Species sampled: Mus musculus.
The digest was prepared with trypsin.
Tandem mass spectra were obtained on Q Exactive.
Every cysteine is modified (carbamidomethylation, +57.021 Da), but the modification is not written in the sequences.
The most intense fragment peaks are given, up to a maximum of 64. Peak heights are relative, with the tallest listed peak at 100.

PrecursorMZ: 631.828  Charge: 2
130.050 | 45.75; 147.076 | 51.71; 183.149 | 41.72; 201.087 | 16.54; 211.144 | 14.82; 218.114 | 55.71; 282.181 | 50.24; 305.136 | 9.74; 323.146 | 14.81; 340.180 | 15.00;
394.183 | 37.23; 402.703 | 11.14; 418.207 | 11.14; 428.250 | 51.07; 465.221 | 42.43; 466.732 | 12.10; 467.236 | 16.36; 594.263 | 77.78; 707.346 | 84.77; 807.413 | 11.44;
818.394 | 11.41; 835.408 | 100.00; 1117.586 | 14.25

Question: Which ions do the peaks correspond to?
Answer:
ion	m/z
y(1)-NH3	130.050
y(1)	147.076
internal PL-CO	183.149
y(2)-NH3	201.087
internal PL	211.144
y(2)	218.114
internal PLA	282.181
b(3)-H2O	305.136
b(3)	323.146
b(4)	394.183
b(8) 2+	418.207
y(4)	428.250
b(5)	465.221
b(9) 2+	466.732
b(6)	594.263
b(7)	707.346
a(8)	807.413
b(8)	835.408

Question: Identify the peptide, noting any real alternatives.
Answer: GQHAAEIQPLAQ
Reliability: very high
Alternative assignments: none found

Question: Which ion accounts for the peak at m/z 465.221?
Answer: What appears at m/z 465.221 is b(5), namely the first 5 residues (GQHAA), charge 1+.